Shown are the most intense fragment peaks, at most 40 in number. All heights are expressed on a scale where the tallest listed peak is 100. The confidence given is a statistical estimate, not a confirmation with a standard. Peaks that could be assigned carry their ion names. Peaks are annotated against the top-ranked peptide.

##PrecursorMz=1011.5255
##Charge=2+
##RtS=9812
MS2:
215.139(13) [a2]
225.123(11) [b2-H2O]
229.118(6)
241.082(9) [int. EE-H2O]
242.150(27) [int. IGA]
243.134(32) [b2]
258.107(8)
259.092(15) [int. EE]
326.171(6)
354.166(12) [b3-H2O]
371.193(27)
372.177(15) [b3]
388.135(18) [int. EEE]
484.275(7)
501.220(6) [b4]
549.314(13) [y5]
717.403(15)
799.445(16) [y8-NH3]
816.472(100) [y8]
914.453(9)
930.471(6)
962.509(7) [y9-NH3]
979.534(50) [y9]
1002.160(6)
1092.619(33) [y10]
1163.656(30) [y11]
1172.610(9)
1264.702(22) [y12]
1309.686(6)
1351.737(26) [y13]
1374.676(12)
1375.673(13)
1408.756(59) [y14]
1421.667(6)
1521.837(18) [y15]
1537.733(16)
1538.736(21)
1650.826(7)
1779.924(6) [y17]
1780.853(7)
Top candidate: IEEELGSTALYPGIGAFRV
Conf.: very likely, 90%
Molecular formula: C92H144N22O29
Precursor mass error: -5.2 ppm
Explained intensity: 74%
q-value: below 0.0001
From protein: Enolase 2 (eno2, Q8KG25)
Species: Chlorobaculum tepidum
Precursor neutral mass: 2021.036 Da
Stretches of unproven order: I1-E2, P12-I14, G15-V19

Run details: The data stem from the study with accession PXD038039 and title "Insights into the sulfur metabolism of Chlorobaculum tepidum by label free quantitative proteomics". The sample analysed here came from Chlorobaculum tepidum TLS. Sample details: material: whole cell lysate; time: 20 hours post incubation. Digestion: trypsin. Fragmentation was carried out by HCD.